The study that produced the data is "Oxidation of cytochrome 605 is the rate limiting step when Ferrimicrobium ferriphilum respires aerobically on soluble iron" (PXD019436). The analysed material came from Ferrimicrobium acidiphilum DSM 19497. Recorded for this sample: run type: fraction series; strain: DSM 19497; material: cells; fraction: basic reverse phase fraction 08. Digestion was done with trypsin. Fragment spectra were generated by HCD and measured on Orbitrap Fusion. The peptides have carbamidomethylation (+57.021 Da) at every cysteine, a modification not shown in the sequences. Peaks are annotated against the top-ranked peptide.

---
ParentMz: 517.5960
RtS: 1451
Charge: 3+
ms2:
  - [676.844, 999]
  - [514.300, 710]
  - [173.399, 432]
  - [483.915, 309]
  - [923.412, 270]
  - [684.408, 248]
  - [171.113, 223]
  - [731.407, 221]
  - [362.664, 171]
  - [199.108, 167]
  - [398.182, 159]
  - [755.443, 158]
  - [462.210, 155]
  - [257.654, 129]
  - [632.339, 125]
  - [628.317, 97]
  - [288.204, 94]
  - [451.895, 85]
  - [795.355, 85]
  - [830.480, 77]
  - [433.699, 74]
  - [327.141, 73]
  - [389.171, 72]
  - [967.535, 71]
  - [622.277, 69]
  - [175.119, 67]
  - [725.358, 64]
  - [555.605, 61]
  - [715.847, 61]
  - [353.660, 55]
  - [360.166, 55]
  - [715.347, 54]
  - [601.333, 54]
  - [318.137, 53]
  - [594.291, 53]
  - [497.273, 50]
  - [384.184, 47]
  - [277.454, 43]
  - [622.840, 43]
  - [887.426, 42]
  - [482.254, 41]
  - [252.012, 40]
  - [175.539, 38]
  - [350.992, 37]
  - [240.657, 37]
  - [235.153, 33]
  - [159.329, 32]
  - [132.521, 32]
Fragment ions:
y1 175.119
y6 632.339
y7 731.407
y8 830.480
y9 967.535
y12(2+) 628.317
y13(2+) 676.844
y14(3+) 483.915
b2 199.108
a2 171.113
int. PGCAHV 622.277
Interpretation: TPPGCAHVVASALDR
Posterior probability: 99%
Formula: C65H107N21O21S; Precursor error: -0.6 ppm; Intensity explained: 38%; Taxon: Ferrimicrobium acidiphilum; Stretches of unproven order: G4-A6, A10-D14
Likely also present: NHHYTAAAGLPELR, 3+, precursor 517.27. Ions: y2 288.204, b3 389.171, y4 514.300, y6 684.408, y7 755.443, b7 795.355, b9 923.412